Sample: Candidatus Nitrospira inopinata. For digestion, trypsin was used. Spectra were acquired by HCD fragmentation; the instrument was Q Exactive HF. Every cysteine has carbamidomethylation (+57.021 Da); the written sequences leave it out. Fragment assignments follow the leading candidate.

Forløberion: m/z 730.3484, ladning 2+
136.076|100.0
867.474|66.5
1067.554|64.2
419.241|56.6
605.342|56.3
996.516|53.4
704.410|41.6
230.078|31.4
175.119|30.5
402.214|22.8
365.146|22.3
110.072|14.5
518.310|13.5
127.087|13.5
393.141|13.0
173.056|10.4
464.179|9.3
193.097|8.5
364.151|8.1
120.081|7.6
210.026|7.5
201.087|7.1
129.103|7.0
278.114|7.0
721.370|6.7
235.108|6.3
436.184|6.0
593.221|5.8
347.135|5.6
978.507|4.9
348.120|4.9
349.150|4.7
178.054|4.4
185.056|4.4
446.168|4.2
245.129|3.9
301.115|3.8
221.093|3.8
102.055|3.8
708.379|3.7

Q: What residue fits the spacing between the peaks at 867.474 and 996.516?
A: A gap of 129.042 fits glutamate (E), residue mass 129.043.

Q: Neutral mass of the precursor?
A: 1458.682 Da; that is (m/z − 1.00728) times 2.

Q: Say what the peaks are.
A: y1 +R (175.119), y3 +PF (419.241), y4 +V (518.310), y5 +S (605.342), y6 +V (704.410), y7 +Y (867.474), y8 +E (996.516), y9 +A (1067.554), b2 +DG (173.056), b3 +G (230.078), b4 +Y (393.141), b5 +A (464.179), b6 +E (593.221), y3-NH3 (402.214), y8-H2O (978.507), b5-H2O (446.168), a4 (365.146), a5 (436.184), internal-GY-CO (193.097), internal-AE (201.087), internal-GY (221.093), internal-YA (235.108), internal-PF (245.129), internal-GGY (278.114), internal-GGYA (349.150), internal-YAE (364.151), imm. E (102.055), imm. F (120.081), imm. Y (136.076)

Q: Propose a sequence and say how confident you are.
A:
1. DGGYAEYVSVPFR - almost certain